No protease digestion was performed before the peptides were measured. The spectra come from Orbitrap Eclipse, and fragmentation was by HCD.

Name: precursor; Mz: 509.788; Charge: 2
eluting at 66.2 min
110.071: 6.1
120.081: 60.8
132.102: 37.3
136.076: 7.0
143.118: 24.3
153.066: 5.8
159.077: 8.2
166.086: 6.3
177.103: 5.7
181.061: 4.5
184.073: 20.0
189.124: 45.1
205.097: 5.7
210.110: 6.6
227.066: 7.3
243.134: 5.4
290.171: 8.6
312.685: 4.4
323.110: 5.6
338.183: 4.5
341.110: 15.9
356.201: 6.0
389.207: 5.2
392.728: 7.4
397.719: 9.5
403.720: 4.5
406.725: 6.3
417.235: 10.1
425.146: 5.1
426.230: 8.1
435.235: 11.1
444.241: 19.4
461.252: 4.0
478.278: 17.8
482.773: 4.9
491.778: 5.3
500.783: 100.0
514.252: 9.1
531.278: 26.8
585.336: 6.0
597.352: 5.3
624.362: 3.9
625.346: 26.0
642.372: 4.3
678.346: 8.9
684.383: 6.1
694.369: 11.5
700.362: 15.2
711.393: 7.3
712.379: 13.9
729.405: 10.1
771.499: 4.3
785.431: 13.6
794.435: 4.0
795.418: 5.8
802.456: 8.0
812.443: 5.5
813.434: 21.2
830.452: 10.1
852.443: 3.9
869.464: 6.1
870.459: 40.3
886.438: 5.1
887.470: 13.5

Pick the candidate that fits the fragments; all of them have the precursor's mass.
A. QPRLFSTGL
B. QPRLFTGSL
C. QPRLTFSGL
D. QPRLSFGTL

Answer: A

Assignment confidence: almost certain
Fragment annotation: 120.081 (immonium F) | 132.102 (y1) | 159.077 (int. TG) | 189.124 (y2) | 290.171 (y3) | 312.685 (b5-H2O²⁺) | 356.201 (b6-H2O²⁺) | 406.725 (b7-H2O²⁺) | 435.235 (b8-H2O²⁺) | 444.241 (b8²⁺) | 478.278 (b4-NH3) | 500.783 (parent-H2O²⁺) | 624.362 (b5-H2O) | 625.346 (b5-NH3) | 642.372 (b5) | 711.393 (b6-H2O) | 712.379 (b6-NH3) | 729.405 (b6) | 802.456 (a7) | 812.443 (b7-H2O) | 813.434 (b7-NH3) | 830.452 (b7) | 869.464 (b8-H2O) | 887.470 (b8)